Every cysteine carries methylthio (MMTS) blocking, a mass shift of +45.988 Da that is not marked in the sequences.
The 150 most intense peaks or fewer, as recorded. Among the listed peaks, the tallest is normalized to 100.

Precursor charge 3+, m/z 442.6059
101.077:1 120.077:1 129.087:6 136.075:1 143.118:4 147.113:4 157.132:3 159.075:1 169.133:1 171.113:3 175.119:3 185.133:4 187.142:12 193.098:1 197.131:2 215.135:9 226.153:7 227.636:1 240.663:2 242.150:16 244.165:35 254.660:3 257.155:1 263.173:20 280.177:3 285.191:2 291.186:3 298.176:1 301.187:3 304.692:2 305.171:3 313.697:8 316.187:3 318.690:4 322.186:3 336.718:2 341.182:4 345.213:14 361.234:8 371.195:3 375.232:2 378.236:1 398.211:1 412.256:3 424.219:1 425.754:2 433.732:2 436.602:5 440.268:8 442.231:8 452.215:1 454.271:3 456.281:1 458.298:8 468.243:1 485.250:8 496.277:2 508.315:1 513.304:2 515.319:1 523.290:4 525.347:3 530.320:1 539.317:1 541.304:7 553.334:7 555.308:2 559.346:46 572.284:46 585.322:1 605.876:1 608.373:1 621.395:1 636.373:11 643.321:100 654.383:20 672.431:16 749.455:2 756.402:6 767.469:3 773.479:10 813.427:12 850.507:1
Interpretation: PKDVLTITLTPK (0.99)
Formula: C61H108N14O18 | Calculated mass: 1324.7966 Da | Precursor error: -0.6 ppm | Order not shown by the fragments: P1-K2, V4-L5
Peak assignments: 147.11 (y(1)) | 226.15 (b(2)) | 244.17 (y(2)) | 280.18 (y(5)++) | 298.18 (internal-TIT-H2O) | 316.19 (internal-TIT) | 318.69 (b(6)-H2O++) | 336.72 (y(6)++) | 341.18 (b(3)) | 345.21 (y(3)) | 375.23 (b(7)-H2O++) | 378.24 (y(7)-H2O++) | 425.75 (b(8)-H2O++) | 436.60 (precursor-H2O+++) | 456.28 (internal-KDVL) | 458.30 (y(4)) | 553.33 (b(5)) | 559.35 (y(5)) | 605.88 (y(11)-H2O++) | 636.37 (b(6)-H2O) | 654.38 (b(6)) | 672.43 (y(6)) | 749.46 (b(7)-H2O) | 767.47 (b(7)) | 773.48 (y(7)) | 850.51 (b(8)-H2O)

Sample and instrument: Cleaved with trypsin. Spectrometer: LTQ Orbitrap Elite.